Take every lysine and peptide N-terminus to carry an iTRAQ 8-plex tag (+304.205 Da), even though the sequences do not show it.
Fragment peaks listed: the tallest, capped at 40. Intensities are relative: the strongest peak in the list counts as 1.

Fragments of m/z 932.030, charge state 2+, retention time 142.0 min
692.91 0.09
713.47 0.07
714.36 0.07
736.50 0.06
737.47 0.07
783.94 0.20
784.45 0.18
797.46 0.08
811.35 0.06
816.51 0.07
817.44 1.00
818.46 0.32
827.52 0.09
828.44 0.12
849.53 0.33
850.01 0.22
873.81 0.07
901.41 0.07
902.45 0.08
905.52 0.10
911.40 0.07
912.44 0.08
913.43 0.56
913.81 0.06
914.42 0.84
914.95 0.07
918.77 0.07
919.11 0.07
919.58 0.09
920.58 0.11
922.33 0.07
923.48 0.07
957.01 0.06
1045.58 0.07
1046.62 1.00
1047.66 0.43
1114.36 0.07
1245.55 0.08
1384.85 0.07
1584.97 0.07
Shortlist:
* NVTASGVIPQISLIM(ox) (confidence 60%)
* another sequence or form (confidence 40%)
Peak assignments:
m/z 816.51: b6-H2O
m/z 817.44: y7
m/z 818.46: y7 isotope
m/z 905.52: a7
m/z 912.44: y8-H2O
m/z 1046.62: b8
m/z 1047.66: b8 isotope
m/z 1384.85: b11
m/z 1584.97: b13

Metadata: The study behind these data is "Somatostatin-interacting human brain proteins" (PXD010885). The biological material was derived from Homo sapiens. Experimental condition: material: brain frontal lobe extract; clinical group: non-dementia postmortem; extract: streptavidin affinity capture eluate with biotinylated somatostatin peptide baits; mixed baits: SST28, SST14, SST14Δ7–10 control. The protease here was trypsin. The measurements used Orbitrap Fusion ETD as the mass spectrometer and CID for fragmentation. Fragment tolerance: 0.5 m/z.